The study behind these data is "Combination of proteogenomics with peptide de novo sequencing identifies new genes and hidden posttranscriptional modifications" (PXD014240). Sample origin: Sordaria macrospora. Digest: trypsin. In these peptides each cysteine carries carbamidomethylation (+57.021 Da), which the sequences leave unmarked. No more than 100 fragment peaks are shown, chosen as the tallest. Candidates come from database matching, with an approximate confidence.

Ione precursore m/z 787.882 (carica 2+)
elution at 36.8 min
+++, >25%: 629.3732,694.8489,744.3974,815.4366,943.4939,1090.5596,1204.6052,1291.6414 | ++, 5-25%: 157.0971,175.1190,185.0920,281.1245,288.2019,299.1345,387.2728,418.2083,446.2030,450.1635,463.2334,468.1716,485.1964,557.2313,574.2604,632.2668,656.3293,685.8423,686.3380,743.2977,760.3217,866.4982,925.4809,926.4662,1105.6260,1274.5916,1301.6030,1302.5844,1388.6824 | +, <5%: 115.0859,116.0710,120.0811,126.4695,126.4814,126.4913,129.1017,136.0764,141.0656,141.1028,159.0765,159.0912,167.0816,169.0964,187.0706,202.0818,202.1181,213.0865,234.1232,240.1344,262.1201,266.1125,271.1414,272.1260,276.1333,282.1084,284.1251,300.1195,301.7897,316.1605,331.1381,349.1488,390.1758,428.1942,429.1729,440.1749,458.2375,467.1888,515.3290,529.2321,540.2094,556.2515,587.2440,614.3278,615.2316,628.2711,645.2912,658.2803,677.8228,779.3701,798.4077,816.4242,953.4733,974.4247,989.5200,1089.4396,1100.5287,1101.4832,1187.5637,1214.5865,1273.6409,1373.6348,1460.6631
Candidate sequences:
- ADPSNFQADNQVIR, probability 0.99
Mods: none; Calculated monoisotopic mass: 1573.7485 Da; Share of listed intensity explained: 83%; Bond coverage: 12 of 13; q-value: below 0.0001; Source protein: MHD domain-containing protein (SMACR_08954, A0A8S8ZF11); Protein's organism: Sordaria macrospora; Measured neutral mass: 1573.749 Da
Matched peaks: imm(F) 120.0811 | internal PS-CO 157.0971 | a2 159.0765 | internal PS-H2O 167.0816 | y1 175.1190 | internal PS 185.0920 | b2 187.0706 | internal SN 202.0818 | internal DP 213.0865 | internal NF-CO 234.1232 | internal NF 262.1201 | b3-H2O 266.1125 | internal FQ 276.1333 | internal PSN-H2O 281.1245 | internal DPS-H2O 282.1084 | b3 284.1251 | y2 288.2019 | internal PSN 299.1345 | internal DPS 300.1195 | internal SNF-H2O 331.1381 | internal SNF 349.1488 | y3 387.2728 | internal NFQ 390.1758 | internal QADN 429.1729 | internal PSNF 446.2030 | b5-H2O 467.1888 | b5-NH3 468.1716 | b5 485.1964 | y4 515.3290 | internal PSNFQ 574.2604 | b6-NH3 615.2316 | y5 629.3732 | b6 632.2668 | y12-H2O++ 685.8423 | y12-NH3++ 686.3380 | y12++ 694.8489 | b7-NH3 743.2977 | y6 744.3974 | b7 760.3217 | precursor-NH3++ 779.3701 | y7-NH3 798.4077 | y7 815.4366 | y8-H2O 925.4809 | y8-NH3 926.4662 | y8 943.4939 | y9 1090.5596 | y10-NH3 1187.5637 | y10 1204.6052 | y11-H2O 1273.6409 | y11 1291.6414 | y12 1388.6824